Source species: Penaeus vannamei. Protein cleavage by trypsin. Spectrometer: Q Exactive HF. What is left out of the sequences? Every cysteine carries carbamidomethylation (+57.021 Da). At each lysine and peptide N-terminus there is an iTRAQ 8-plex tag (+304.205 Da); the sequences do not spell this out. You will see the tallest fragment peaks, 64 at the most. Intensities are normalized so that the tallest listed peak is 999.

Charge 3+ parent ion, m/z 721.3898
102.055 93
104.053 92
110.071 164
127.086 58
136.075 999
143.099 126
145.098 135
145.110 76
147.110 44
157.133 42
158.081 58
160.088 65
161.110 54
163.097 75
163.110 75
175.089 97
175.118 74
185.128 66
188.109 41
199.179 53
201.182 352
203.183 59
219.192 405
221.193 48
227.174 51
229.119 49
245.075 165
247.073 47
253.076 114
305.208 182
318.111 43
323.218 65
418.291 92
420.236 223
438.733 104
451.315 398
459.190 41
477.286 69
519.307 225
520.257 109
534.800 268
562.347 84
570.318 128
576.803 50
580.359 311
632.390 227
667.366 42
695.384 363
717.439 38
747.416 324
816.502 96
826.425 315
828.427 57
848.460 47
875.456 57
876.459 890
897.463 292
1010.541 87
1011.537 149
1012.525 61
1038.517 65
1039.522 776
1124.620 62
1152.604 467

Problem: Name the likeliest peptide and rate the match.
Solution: DVIDEYLIAMDEK
Confidence: 99%

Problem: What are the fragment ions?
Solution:
102.055 → Imm-E
104.053 → Imm-M
136.075 → Imm-Y
157.133 → int(IA-CO)
185.128 → int(IA)
199.179 → int(LI-CO)
227.174 → int(LI)
229.119 → int(ID)
245.075 → int(DE)
247.073 → int(MD)
318.111 → int(AMD)
420.236 → b1+
451.315 → y1+
519.307 → b2+
562.347 → y2-H2O+
580.359 → y2+
632.390 → b3+
695.384 → y3+
747.416 → b4+
826.425 → y4+
848.460 → a5+
876.459 → b5+
897.463 → y5+
1010.541 → y6+
1039.522 → b6+
1152.604 → b7+

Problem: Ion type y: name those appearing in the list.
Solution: y1, y2, y3, y4, y5 and y6.

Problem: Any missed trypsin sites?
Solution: No missed cleavages.